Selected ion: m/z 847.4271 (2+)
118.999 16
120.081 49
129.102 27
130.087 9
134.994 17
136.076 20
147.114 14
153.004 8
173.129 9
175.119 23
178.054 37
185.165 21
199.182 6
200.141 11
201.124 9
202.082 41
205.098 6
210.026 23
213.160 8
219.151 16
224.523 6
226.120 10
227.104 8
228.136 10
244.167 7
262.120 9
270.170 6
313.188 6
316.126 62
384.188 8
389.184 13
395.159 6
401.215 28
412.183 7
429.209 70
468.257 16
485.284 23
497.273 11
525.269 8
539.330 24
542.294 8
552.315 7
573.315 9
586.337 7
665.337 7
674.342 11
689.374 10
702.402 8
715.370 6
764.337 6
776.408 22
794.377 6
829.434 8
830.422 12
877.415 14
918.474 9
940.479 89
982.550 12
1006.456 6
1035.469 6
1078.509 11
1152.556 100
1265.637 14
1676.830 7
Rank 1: SNNLIPDPQYYLEK (firm, 99%)
Calculated monoisotopic mass: 1692.8359 Da | Precursor mass error: +2.2 ppm | Matched intensity: 50% | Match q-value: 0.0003 | Protein match: DNA polymerase alpha catalytic subunit A (POL1, P13382) | Protein positions: 1203-1216 | Protein's organism: Saccharomyces cerevisiae | Measured neutral mass: 1692.840 Da | Order not shown by the fragments: S1-N2, P6-D7, P8-Q9, Y10-E13
Peak annotations: {"129.102": "y1-18", "130.087": "y1-17", "136.076": "imm Y", "147.114": "y1", "200.141": "internal NL-28", "202.082": "b2", "226.120": "internal PQ", "228.136": "internal NL", "316.126": "b3", "389.184": "internal PQY", "401.215": "a4", "412.183": "b4-17", "429.209": "b4", "525.269": "b5-17", "542.294": "b5", "715.370": "y5", "794.377": "internal PQYYLE", "940.479": "y7", "1152.556": "y9", "1265.637": "y10"}

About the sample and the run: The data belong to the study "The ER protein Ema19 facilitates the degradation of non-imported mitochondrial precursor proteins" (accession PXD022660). The study's record names Chlamydomonas reinhardtii and Saccharomyces cerevisiae. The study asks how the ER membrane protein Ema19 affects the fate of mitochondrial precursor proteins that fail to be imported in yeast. Sample conditions: material: cell lysate; medium: full medium with 2% glucose; extract: GFP-Trap co-immunoprecipitation, on-bead tryptic digest. Digested with trypsin. For these measurements the instrument was Q Exactive HF. The peak lists were processed by MaxQuant, which moves fragments of known charge to their 1+ m/z.